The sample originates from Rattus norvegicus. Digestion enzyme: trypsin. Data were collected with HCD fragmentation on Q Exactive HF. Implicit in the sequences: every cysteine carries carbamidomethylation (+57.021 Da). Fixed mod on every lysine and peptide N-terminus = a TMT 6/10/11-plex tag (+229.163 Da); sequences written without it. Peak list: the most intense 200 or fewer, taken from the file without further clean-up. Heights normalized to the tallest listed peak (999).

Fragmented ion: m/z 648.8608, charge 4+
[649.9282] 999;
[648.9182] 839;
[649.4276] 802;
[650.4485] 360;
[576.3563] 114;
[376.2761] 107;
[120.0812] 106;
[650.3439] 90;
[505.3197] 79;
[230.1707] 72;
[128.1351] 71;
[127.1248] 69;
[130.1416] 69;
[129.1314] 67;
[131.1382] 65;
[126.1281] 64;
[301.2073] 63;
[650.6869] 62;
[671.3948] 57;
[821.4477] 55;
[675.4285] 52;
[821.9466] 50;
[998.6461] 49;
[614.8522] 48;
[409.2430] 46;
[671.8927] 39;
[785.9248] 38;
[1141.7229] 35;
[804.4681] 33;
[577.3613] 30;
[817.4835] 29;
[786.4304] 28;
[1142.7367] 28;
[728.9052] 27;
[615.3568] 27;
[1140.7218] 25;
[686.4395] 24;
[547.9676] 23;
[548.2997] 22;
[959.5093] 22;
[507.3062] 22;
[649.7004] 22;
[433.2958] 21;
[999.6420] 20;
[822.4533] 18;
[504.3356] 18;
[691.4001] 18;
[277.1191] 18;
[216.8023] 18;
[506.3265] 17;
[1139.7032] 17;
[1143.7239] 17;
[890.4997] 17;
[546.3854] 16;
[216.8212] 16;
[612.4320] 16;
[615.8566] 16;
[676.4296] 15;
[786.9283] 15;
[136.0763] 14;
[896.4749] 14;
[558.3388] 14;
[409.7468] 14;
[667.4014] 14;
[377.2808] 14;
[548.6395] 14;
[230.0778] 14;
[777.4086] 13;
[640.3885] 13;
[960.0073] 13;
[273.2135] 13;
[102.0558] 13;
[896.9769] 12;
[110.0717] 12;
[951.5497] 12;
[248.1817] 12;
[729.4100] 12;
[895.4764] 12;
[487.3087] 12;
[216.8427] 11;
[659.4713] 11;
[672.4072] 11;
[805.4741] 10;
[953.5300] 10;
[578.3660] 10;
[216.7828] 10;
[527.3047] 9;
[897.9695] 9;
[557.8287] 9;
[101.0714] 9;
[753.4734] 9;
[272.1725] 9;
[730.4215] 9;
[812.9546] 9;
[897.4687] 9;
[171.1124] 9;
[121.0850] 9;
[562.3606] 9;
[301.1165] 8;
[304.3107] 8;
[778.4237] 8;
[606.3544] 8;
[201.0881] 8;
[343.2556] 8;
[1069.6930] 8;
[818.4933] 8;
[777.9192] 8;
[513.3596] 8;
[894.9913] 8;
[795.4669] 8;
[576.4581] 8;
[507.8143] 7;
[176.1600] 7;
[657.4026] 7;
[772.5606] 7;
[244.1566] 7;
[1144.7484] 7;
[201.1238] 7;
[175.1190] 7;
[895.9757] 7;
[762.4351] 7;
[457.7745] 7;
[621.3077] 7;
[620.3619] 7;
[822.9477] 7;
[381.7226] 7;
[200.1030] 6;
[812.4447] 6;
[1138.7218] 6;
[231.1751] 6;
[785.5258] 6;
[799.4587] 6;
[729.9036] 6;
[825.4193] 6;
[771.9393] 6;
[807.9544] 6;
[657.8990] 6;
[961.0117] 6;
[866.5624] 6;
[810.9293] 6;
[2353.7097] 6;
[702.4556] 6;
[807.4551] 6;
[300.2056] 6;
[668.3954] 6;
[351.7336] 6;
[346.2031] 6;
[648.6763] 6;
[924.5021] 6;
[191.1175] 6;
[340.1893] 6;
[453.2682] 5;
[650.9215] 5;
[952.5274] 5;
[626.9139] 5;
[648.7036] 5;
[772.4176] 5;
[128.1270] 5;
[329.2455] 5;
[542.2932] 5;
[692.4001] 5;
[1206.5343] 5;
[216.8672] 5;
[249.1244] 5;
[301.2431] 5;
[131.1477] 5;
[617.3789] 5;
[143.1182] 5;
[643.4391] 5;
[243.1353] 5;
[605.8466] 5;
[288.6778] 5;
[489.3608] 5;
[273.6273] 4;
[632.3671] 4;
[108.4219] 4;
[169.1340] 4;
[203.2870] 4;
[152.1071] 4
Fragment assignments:
- y1 +K, 376.2761
- y2 +E, 505.3197
- y3 +A, 576.3563
- y3 2+, 288.6778
- y4 +V, 675.4285
- y5 +E, 804.4681
- b2 +KD, 702.4556
- b2 2+, 351.7336
- b3 +D, 817.4835
- b3 2+, 409.2430
- b4 2+ +P, 457.7745
- b5 2+ +V, 507.3062
- b6 2+ +T, 557.8287
- b7 2+ +N, 614.8522
- b8 2+ +L, 671.3948
- b9 2+ +N(+0.98), 728.9052
- b10 2+ +N, 785.9248
- b11 2+ +A, 821.4477
- b12 2+ +F, 894.9913
- b13 2+ +E, 959.5093
- y2-H2O, 487.3087
- y2-H2O 2+, 244.1566
- y3-H2O, 558.3388
- b7-H2O 2+, 605.8466
- b10-NH3 2+, 777.4086
- b11-H2O 2+, 812.4447
- internal-VA-CO, 143.1182
- internal-VA, 171.1124
- internal-AE, 201.0881
- internal-VT, 201.1238
- internal-N(+0.98)N, 230.0778
- internal-FE-CO, 249.1244
- internal-FE, 277.1191
- internal-N(+0.98)NA, 301.1165
- imm(E), 102.0558
- imm(F), 120.0812
- whole tag, 230.1707
- reporter, 126.1281
- reporter, 127.1248
- reporter, 128.1270
- reporter, 128.1351
- reporter, 129.1314
- reporter, 130.1416
- reporter, 131.1382
- reporter, 131.1477
- imm(F) isotope, 121.0850
- whole tag isotope, 231.1751
- y1 isotope, 377.2808
- b3 2+ isotope, 409.7468
- y2 isotope, 506.3265
- y3 isotope, 577.3613
- y3 2nd isotope, 578.3660
- b7 2+ isotope, 615.3568
- b7 2+ 2nd isotope, 615.8566
- b8 2+ isotope, 671.8927
- y4 isotope, 676.4296
- b9 2+ isotope, 729.4100
- b10 2+ isotope, 786.4304
- b10 2+ 2nd isotope, 786.9283
- y5 isotope, 805.4741
- b3 isotope, 818.4933
- b11 2+ isotope, 821.9466
- b11 2+ 2nd isotope, 822.4533
- b11 2+ 3rd isotope, 822.9477
- b13 2+ isotope, 960.0073
Top hit: KDDPVTNLN(+0.98)NAFEVAEK
Posterior probability: 95%
Calculated monoisotopic mass: 2591.4051 Da | Error: +3.5 ppm | Explained intensity: 30% | Cleavages seen: 15 of 16 | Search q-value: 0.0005 | Neutral mass: 2591.414 Da